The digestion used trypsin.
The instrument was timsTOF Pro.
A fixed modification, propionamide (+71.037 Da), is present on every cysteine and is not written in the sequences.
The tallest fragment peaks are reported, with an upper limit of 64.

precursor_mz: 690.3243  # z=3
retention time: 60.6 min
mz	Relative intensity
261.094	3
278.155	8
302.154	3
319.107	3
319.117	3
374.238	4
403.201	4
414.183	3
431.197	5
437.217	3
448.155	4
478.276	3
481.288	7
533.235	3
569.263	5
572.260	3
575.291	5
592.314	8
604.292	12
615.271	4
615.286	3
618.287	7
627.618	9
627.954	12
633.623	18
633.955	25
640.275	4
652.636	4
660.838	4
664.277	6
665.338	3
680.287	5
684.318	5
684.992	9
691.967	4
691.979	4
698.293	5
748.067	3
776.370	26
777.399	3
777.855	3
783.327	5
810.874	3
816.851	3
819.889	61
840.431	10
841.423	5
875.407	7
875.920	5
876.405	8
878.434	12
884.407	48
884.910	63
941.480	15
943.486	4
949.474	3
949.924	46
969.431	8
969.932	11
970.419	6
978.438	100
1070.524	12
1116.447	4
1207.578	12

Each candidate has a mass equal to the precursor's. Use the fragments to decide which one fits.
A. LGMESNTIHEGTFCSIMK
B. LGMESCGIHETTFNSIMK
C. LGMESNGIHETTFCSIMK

Candidate B. b and y ions that find a matching peak: 9 for A, 17 for B and 9 for C.

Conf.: high, 99%
Assignments: {"y2": 278.16, "b3": 302.15, "int SCG": 319.11, "a4": 403.20, "b4": 431.20, "int GIHE": 437.22, "int ESCG": 448.16, "y4": 478.28, "y5-NH3": 575.29, "y5": 592.31, "y10++": 604.29, "b11++": 615.27, "y16+++": 633.62, "y16+++ iso1": 633.96, "y11++": 660.84, "parent-H2O+++": 684.32, "y13++": 776.37, "y14-H2O++": 810.87, "y14++": 819.89, "y7": 840.43, "y15-H2O++": 875.41, "y15++": 884.41, "y15++ iso1": 884.91, "y8": 941.48, "y16++": 949.92, "y17-H2O++": 969.43, "y17-NH3++": 969.93, "y17++": 978.44, "y9": 1070.52, "y10": 1207.58}